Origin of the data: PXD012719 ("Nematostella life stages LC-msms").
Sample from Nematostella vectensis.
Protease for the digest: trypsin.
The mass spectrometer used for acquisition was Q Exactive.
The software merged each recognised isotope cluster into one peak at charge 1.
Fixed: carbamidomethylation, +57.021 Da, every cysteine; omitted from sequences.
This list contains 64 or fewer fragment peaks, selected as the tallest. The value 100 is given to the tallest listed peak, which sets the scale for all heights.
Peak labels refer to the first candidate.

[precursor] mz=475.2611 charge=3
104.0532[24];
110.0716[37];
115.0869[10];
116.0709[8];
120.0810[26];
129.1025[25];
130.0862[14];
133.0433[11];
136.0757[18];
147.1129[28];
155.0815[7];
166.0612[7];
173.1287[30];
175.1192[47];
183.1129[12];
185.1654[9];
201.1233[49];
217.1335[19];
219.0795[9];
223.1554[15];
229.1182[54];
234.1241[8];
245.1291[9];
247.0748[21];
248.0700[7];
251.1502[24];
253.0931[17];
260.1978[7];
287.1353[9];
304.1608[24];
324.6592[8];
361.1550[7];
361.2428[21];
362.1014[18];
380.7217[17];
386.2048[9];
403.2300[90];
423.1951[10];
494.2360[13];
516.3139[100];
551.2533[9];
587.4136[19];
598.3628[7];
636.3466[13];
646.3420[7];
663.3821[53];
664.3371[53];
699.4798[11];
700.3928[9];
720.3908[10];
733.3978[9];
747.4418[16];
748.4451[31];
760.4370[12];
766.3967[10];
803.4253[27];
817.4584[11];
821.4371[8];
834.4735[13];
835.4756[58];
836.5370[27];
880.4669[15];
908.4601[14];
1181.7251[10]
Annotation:
ion	m/z
y1	175.12
y2	304.16
y3	403.23
y4	516.31
y5	663.38
y6	760.44
y6++	380.72
y7	817.46
b4	494.24
b6	664.34
b8	908.46
y2-NH3	287.14
y3-NH3	386.20
a6	636.35
a8	880.47
immonium H	110.07
immonium F	120.08
Match: LQHDLGPFLVER (95%)
Modifications: none; Elemental formula: C65H102N18O18; Theoretical neutral mass: 1422.7619 Da; Backbone bonds with an ion: 8 of 11; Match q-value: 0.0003; Protein match: NACHT domain-containing protein (NEMVEDRAFT_v1g94204, A7RUS0); Protein's organism: Nematostella vectensis; Measured neutral mass: 1422.761 Da